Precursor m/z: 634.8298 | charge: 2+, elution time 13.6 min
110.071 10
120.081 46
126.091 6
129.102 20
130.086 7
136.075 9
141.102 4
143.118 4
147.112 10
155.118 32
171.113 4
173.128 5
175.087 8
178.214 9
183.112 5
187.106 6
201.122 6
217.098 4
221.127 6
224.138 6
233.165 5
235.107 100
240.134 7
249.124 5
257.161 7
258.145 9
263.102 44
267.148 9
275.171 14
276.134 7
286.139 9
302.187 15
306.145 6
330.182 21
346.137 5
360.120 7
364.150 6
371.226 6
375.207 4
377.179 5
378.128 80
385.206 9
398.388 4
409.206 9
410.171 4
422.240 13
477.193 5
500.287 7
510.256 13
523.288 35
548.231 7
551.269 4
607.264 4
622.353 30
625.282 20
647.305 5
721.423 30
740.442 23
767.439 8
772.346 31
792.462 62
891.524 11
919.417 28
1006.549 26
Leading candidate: DFDVAVVTFQK
Est. probability: 0.99
Chemical formula: C59H89N13O18 | Calculated monoisotopic mass: 1267.6449 Da | Precursor mass error: +0.2 ppm | Matched intensity: 66% | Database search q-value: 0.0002 | Observed mass: 1267.645 Da
Matched peaks: immonium F (120.081), y1-H2O (129.102), y1-NH3 (130.086), int VA-CO (143.118), y1 (147.112), int VA (171.113), int VT-CO (173.128), int VT-H2O (183.112), int VT (201.122), int TF-CO (221.127), a2 (235.107), int TF (249.124), y2-H2O (257.161), y2-NH3 (258.145), b2 (263.102), y2 (275.171), int FQ (276.134), int DVA (286.139), b3-H2O (360.120), int AVVT (371.226), int TFQ (377.179), b3 (378.128), int DVAV (385.206), y3 (422.240), b4 (477.193), y4 (523.288), b5 (548.231), y5 (622.353), b6 (647.305), y6 (721.423), y7 (792.462), y8 (891.524), y9 (1006.549)

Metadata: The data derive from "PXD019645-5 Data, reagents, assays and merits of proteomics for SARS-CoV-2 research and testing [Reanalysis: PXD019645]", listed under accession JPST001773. Cleaved with trypsin. Instrument of acquisition: Orbitrap Fusion Lumos.